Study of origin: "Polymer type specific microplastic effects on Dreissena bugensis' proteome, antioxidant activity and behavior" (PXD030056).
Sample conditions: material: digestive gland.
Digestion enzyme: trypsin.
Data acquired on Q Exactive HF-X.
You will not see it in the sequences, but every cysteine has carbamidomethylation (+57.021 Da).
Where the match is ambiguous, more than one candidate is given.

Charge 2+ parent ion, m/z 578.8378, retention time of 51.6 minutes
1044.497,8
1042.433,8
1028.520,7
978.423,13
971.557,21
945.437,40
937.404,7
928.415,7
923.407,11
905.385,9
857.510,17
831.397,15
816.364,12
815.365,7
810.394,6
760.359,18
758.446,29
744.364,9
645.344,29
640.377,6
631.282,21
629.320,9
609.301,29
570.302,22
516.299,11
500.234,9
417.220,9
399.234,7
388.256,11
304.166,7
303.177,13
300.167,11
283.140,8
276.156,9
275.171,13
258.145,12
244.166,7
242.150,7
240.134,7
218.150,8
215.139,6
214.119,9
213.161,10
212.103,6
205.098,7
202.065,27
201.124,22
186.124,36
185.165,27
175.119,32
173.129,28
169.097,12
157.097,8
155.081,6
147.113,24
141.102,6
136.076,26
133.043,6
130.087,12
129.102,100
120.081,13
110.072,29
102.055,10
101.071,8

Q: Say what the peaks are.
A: [(147.113, "y1 +K"), (218.150, "y2 +A"), (275.171, "y3 +G"), (388.256, "y4 +L"), (758.446, "y7 +IEQ"), (857.510, "y8 +V"), (971.557, "y9 +N"), (186.124, "b2 +GK"), (300.167, "b3 +N"), (399.234, "b4 +V"), (129.102, "y1-H2O"), (130.087, "y1-NH3"), (201.124, "y2-NH3"), (258.145, "y3-NH3"), (169.097, "b2-NH3"), (283.140, "b3-NH3"), (242.150, "int. LGA"), (101.071, "imm(Q)"), (102.055, "imm(E)")]

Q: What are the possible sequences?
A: GKNVIEQLGAK (secure, 99%)
Probable second peptide in the scan: IVNSLMMHGR/2 at m/z 579.30, with y1 175.119, b2 213.161, y5 631.282, y6 744.364, y7 831.397, y8 945.437